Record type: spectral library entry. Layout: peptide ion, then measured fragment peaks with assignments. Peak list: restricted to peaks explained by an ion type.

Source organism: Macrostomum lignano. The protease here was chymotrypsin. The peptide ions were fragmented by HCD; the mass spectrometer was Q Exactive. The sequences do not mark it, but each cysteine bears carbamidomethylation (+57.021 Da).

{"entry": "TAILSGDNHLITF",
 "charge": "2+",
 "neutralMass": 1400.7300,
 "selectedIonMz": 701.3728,
 "peakList": [
  {"mz": 110.072, "intensity": 9, "annotation": "imm. H"},
  {"mz": 120.081, "intensity": 27, "annotation": "imm. F"},
  {"mz": 145.097, "intensity": 69, "annotation": "a2"},
  {"mz": 157.134, "intensity": 8, "annotation": "internal-AI-CO"},
  {"mz": 166.086, "intensity": 34, "annotation": "y1"},
  {"mz": 173.092, "intensity": 100, "annotation": "b2"},
  {"mz": 173.129, "intensity": 7, "annotation": "internal-LS-CO"},
  {"mz": 185.128, "intensity": 5, "annotation": "internal-AI"},
  {"mz": 187.144, "intensity": 7, "annotation": "internal-IT-CO"},
  {"mz": 197.128, "intensity": 3, "annotation": "internal-IT-H2O"},
  {"mz": 199.181, "intensity": 25, "annotation": "internal-IL-CO"},
  {"mz": 201.123, "intensity": 7, "annotation": "internal-LS"},
  {"mz": 215.139, "intensity": 7, "annotation": "internal-IT"},
  {"mz": 227.175, "intensity": 11, "annotation": "internal-IL"},
  {"mz": 249.123, "intensity": 5, "annotation": "y2-H2O"},
  {"mz": 251.150, "intensity": 4, "annotation": "internal-HL"},
  {"mz": 252.109, "intensity": 5, "annotation": "internal-NH"},
  {"mz": 267.134, "intensity": 39, "annotation": "y2"},
  {"mz": 268.166, "intensity": 5, "annotation": "b3-H2O"},
  {"mz": 286.176, "intensity": 57, "annotation": "b3"},
  {"mz": 365.194, "intensity": 6, "annotation": "internal-NHL"},
  {"mz": 424.157, "intensity": 5, "annotation": "internal-GDNH"},
  {"mz": 909.440, "intensity": 4, "annotation": "b9"},
  {"mz": 916.447, "intensity": 4, "annotation": "y8"},
  {"mz": 1003.486, "intensity": 9, "annotation": "y9"},
  {"mz": 1022.523, "intensity": 5, "annotation": "b10"},
  {"mz": 1116.563, "intensity": 5, "annotation": "y10"},
  {"mz": 1135.619, "intensity": 3, "annotation": "b11"}
]}
Posterior probability: 99%

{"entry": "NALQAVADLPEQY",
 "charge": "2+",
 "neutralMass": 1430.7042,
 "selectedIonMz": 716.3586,
 "peakList": [
  {"mz": 101.071, "intensity": 24, "annotation": "imm. Q"},
  {"mz": 136.076, "intensity": 21, "annotation": "imm. Y"},
  {"mz": 158.092, "intensity": 29, "annotation": "a2"},
  {"mz": 182.081, "intensity": 33, "annotation": "y1"},
  {"mz": 186.087, "intensity": 41, "annotation": "b2"},
  {"mz": 199.108, "intensity": 30, "annotation": "internal-PE-CO"},
  {"mz": 200.103, "intensity": 10, "annotation": "internal-QA"},
  {"mz": 227.103, "intensity": 76, "annotation": "internal-PE"},
  {"mz": 240.098, "intensity": 17, "annotation": "internal-EQ-H2O"},
  {"mz": 242.150, "intensity": 21, "annotation": "internal-LQ"},
  {"mz": 258.108, "intensity": 8, "annotation": "internal-EQ"},
  {"mz": 271.177, "intensity": 10, "annotation": "a3"},
  {"mz": 282.145, "intensity": 15, "annotation": "b3-NH3"},
  {"mz": 286.139, "intensity": 10, "annotation": "internal-VAD"},
  {"mz": 292.129, "intensity": 69, "annotation": "y2-H2O"},
  {"mz": 293.113, "intensity": 56, "annotation": "y2-NH3"},
  {"mz": 299.171, "intensity": 63, "annotation": "b3"},
  {"mz": 310.139, "intensity": 43, "annotation": "y2"},
  {"mz": 313.187, "intensity": 22, "annotation": "internal-ALQ"},
  {"mz": 355.161, "intensity": 100, "annotation": "internal-PEQ"},
  {"mz": 384.224, "intensity": 7, "annotation": "internal-ALQA"},
  {"mz": 427.230, "intensity": 16, "annotation": "b4"},
  {"mz": 481.240, "intensity": 13, "annotation": "b5-NH3"},
  {"mz": 498.267, "intensity": 34, "annotation": "b5"},
  {"mz": 518.228, "intensity": 9, "annotation": "y4-H2O"},
  {"mz": 519.208, "intensity": 22, "annotation": "y4-NH3"},
  {"mz": 536.235, "intensity": 74, "annotation": "y4"},
  {"mz": 580.309, "intensity": 10, "annotation": "b6-NH3"},
  {"mz": 597.337, "intensity": 16, "annotation": "b6"},
  {"mz": 649.318, "intensity": 6, "annotation": "y5"},
  {"mz": 651.347, "intensity": 6, "annotation": "b7-NH3"},
  {"mz": 783.397, "intensity": 12, "annotation": "b8"},
  {"mz": 896.479, "intensity": 6, "annotation": "b9"}
]}
Posterior probability: 99%

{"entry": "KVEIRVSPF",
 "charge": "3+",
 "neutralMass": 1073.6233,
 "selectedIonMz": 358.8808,
 "peakList": [
  {"mz": 102.055, "intensity": 2, "annotation": "imm. E"},
  {"mz": 112.087, "intensity": 2, "annotation": "imm. R-NH3"},
  {"mz": 120.081, "intensity": 100, "annotation": "imm. F"},
  {"mz": 166.086, "intensity": 19, "annotation": "y1"},
  {"mz": 210.160, "intensity": 2, "annotation": "b2-H2O"},
  {"mz": 211.145, "intensity": 6, "annotation": "b2-NH3"},
  {"mz": 228.170, "intensity": 5, "annotation": "b2"},
  {"mz": 263.139, "intensity": 10, "annotation": "y2"},
  {"mz": 305.190, "intensity": 13, "annotation": "b5-NH3^2"},
  {"mz": 313.702, "intensity": 19, "annotation": "b5^2"},
  {"mz": 354.232, "intensity": 2, "annotation": "b6-H2O^2"},
  {"mz": 354.723, "intensity": 6, "annotation": "b6-NH3^2"},
  {"mz": 363.237, "intensity": 12, "annotation": "b6^2"},
  {"mz": 397.747, "intensity": 17, "annotation": "b7-H2O^2"},
  {"mz": 398.240, "intensity": 20, "annotation": "b7-NH3^2"},
  {"mz": 399.235, "intensity": 6, "annotation": "internal-EIR"},
  {"mz": 406.753, "intensity": 50, "annotation": "b7^2"},
  {"mz": 455.276, "intensity": 3, "annotation": "b8^2"},
  {"mz": 456.293, "intensity": 8, "annotation": "internal-IRVS"},
  {"mz": 498.303, "intensity": 8, "annotation": "internal-VEIR"},
  {"mz": 626.397, "intensity": 3, "annotation": "b5"}
]}
Posterior probability: 99%

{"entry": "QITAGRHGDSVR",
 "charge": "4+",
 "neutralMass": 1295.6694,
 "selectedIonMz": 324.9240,
 "peakList": [
  {"mz": 101.071, "intensity": 23, "annotation": "a1"},
  {"mz": 110.072, "intensity": 43, "annotation": "imm. H"},
  {"mz": 129.066, "intensity": 51, "annotation": "internal-AG"},
  {"mz": 175.119, "intensity": 81, "annotation": "y1"},
  {"mz": 274.187, "intensity": 29, "annotation": "y2"},
  {"mz": 318.834, "intensity": 33, "annotation": "y9^3"},
  {"mz": 320.421, "intensity": 29, "annotation": "parent-H2O^4"},
  {"mz": 320.671, "intensity": 21, "annotation": "parent-NH3^4"},
  {"mz": 352.517, "intensity": 31, "annotation": "y10^3"},
  {"mz": 361.219, "intensity": 92, "annotation": "y3"},
  {"mz": 442.228, "intensity": 99, "annotation": "y8^2"},
  {"mz": 476.245, "intensity": 16, "annotation": "y4"},
  {"mz": 477.746, "intensity": 100, "annotation": "y9^2"},
  {"mz": 528.271, "intensity": 45, "annotation": "y10^2"},
  {"mz": 533.268, "intensity": 27, "annotation": "y5"}
]}
Posterior probability: 99%

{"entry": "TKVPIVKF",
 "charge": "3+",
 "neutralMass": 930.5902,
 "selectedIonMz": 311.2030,
 "peakList": [
  {"mz": 120.081, "intensity": 21, "annotation": "imm. F"},
  {"mz": 166.086, "intensity": 7, "annotation": "y1"},
  {"mz": 197.128, "intensity": 7, "annotation": "y3^2"},
  {"mz": 212.139, "intensity": 9, "annotation": "b2-H2O"},
  {"mz": 230.150, "intensity": 68, "annotation": "b2"},
  {"mz": 277.155, "intensity": 12, "annotation": "y2-NH3"},
  {"mz": 294.181, "intensity": 75, "annotation": "y2"},
  {"mz": 302.196, "intensity": 7, "annotation": "y5^2"},
  {"mz": 325.223, "intensity": 15, "annotation": "internal-KVP"},
  {"mz": 329.218, "intensity": 100, "annotation": "b3"},
  {"mz": 393.249, "intensity": 34, "annotation": "y3"},
  {"mz": 398.276, "intensity": 7, "annotation": "a4"},
  {"mz": 408.260, "intensity": 4, "annotation": "b4-H2O"},
  {"mz": 426.271, "intensity": 39, "annotation": "b4"}
]}
Posterior probability: 99%

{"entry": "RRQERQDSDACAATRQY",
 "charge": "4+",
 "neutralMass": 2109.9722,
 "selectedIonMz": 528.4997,
 "peakList": [
  {"mz": 133.043, "intensity": 31, "annotation": "imm. C(cam)"},
  {"mz": 136.076, "intensity": 13, "annotation": "imm. Y"},
  {"mz": 157.108, "intensity": 6, "annotation": "b2^2"},
  {"mz": 182.081, "intensity": 7, "annotation": "y1"},
  {"mz": 323.837, "intensity": 45, "annotation": "b7^3"},
  {"mz": 391.190, "intensity": 100, "annotation": "b9^3"},
  {"mz": 414.869, "intensity": 16, "annotation": "b10^3"},
  {"mz": 466.240, "intensity": 8, "annotation": "y3"},
  {"mz": 468.212, "intensity": 22, "annotation": "b11^3"},
  {"mz": 476.737, "intensity": 5, "annotation": "b7-NH3^2"},
  {"mz": 485.251, "intensity": 5, "annotation": "b7^2"},
  {"mz": 491.891, "intensity": 9, "annotation": "b12^3"},
  {"mz": 567.289, "intensity": 30, "annotation": "y4"},
  {"mz": 577.769, "intensity": 20, "annotation": "b9-NH3^2"},
  {"mz": 586.282, "intensity": 13, "annotation": "b9^2"},
  {"mz": 613.288, "intensity": 12, "annotation": "b10-NH3^2"},
  {"mz": 621.799, "intensity": 11, "annotation": "b10^2"},
  {"mz": 638.326, "intensity": 49, "annotation": "y5"},
  {"mz": 709.362, "intensity": 33, "annotation": "y6"},
  {"mz": 869.390, "intensity": 7, "annotation": "y7"}
]}
Posterior probability: 99%